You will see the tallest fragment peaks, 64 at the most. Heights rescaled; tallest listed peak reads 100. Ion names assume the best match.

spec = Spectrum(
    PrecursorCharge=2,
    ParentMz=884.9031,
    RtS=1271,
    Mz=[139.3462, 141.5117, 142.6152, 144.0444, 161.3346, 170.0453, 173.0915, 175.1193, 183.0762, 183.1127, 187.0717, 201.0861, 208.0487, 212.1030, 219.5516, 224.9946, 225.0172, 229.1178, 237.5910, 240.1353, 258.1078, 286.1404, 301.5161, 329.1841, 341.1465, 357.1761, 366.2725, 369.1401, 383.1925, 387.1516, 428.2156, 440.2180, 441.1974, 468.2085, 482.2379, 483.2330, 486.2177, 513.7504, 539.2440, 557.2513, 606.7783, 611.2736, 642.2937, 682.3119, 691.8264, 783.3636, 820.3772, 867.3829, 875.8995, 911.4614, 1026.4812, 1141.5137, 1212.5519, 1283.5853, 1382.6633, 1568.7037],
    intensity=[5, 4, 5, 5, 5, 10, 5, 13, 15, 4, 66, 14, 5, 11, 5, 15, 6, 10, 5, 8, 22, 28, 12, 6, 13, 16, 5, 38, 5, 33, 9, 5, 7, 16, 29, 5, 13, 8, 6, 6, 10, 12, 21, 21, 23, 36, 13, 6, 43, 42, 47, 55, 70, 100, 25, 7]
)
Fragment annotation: 175.1193 [y1 +R]; 482.2379 [y4 +SGY]; 611.2736 [y5 +E]; 682.3119 [y6 +A]; 783.3636 [y7 +T]; 911.4614 [y8 +K]; 1026.4812 [y9 +D]; 513.7504 [y9(2+)]; 1141.5137 [y10 +D]; 1212.5519 [y11 +A]; 606.7783 [y11(2+)]; 1283.5853 [y12 +A]; 642.2937 [y12(2+)]; 1382.6633 [y13 +V]; 691.8264 [y13(2+)]; 1568.7037 [y15 +GE]; 820.3772 [y16(2+) +A]; 201.0861 [b2 +EA]; 258.1078 [b3 +G]; 387.1516 [b4 +E]; 486.2177 [b5 +V]; 557.2513 [b6 +A]; 183.0762 [b2-H2O]; 369.1401 [b4-H2O]; 468.2085 [b5-H2O]; 539.2440 [b6-H2O]; 173.0915 [a2]; 875.8995 [prec-H2O(2+)]; 187.0717 [internal-GE]; 229.1178 [internal-EV]; 286.1404 [internal-GEV]; 357.1761 [internal-AGEV]
First choice: EAGEVAADDKTAESGYR (99%)
Modifications: none | Chemical formula: C72H113N21O31 | Bonds covered: 14 of 16 | Neutral mass: 1767.792 Da | Residues the ladder does not order: S14-Y16

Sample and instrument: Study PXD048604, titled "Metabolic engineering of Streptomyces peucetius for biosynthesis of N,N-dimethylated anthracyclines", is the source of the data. Biological source: Streptomyces peucetius subsp. caesius. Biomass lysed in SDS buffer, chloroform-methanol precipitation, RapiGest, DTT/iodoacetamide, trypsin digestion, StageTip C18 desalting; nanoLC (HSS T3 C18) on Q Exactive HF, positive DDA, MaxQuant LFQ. For digestion, trypsin was used. Data were collected with HCD fragmentation on Q Exactive HF.